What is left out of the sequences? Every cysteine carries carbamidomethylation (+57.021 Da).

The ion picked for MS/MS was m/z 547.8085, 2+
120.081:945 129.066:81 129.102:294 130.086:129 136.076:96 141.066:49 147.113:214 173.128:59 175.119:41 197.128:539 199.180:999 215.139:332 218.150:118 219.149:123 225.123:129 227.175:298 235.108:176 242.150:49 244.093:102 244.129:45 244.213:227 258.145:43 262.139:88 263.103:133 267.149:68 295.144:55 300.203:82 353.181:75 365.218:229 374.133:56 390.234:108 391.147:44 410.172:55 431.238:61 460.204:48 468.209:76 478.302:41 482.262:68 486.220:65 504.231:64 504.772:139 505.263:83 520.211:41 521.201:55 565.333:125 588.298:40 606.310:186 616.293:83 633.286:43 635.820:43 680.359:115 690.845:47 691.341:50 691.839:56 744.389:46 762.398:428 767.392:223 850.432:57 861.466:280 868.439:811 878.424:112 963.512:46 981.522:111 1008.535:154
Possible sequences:
#1 LLTSDSLFAK, very strong, 99%
Mods: none | Theoretical neutral mass: 1093.6019 Da | Precursor mass error: +0.5 ppm | Matched intensity: 58% | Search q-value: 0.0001 | Source protein: Importin, putative (EHI_001760, C4M5I7) | Protein's organism: Entamoeba histolytica | Measured neutral mass: 1093.602 Da | Residues whose order the peaks leave open: none
Peak annotations: 120.081 [F immonium], 129.102 [y1-H2O], 130.086 [y1-NH3], 147.113 [y1], 197.128 [internal-LT-H2O], 199.180 [a2], 215.139 [internal-LT], 218.150 [y2], 227.175 [b2], 365.218 [y3], 391.147 [internal-TSDS], 478.302 [y4], 482.262 [y9-H2O++], 565.333 [y5], 680.359 [y6], 767.392 [y7], 850.432 [y8-H2O], 868.439 [y8], 963.512 [y9-H2O], 981.522 [y9]

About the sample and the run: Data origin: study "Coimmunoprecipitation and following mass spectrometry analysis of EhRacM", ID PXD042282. Sample species: Entamoeba histolytica HM-1:IMSS. Conditions of this sample: strain: HM-1:IMSS; material: trophozoites; genotype: empty vector (pEhEx-HA mock); treatment: DSP crosslinking; medium: BIS medium; extract: anti-HA co-immunoprecipitation eluate. Digestion was done with trypsin. Note that the instrument was Orbitrap Fusion Lumos.